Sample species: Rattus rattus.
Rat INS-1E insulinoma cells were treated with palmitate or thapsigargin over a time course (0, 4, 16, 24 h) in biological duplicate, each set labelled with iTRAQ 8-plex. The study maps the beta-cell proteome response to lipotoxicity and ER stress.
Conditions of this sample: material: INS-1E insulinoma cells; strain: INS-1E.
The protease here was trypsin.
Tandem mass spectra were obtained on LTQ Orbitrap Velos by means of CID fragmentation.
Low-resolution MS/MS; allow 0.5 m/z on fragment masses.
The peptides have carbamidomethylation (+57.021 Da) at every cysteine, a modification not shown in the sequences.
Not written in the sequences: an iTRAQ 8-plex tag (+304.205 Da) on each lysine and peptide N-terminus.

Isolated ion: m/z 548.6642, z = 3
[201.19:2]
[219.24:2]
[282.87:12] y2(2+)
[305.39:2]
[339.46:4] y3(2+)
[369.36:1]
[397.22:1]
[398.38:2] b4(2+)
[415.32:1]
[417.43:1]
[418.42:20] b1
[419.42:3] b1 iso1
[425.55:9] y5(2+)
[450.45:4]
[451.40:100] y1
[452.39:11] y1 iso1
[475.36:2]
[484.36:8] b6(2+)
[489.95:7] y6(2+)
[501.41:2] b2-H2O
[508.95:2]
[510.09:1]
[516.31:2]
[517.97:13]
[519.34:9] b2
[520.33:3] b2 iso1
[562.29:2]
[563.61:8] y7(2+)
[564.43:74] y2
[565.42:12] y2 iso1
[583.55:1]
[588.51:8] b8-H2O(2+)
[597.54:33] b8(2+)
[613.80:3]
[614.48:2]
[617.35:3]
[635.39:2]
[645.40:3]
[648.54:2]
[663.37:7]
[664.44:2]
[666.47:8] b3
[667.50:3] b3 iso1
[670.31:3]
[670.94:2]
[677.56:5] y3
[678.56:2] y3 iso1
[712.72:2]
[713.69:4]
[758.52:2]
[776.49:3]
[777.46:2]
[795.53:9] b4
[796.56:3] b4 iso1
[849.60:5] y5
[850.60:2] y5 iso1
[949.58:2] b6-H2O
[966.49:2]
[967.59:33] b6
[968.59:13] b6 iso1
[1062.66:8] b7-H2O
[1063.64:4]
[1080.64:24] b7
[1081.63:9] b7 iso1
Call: LTFEN[Deamidated]GLLK
Estimated probability: 95%
Precursor error: -2.9 ppm
Bonds covered: 7 of 8
Precursor neutral mass: 1642.971 Da
Order taken from the database: N5-G6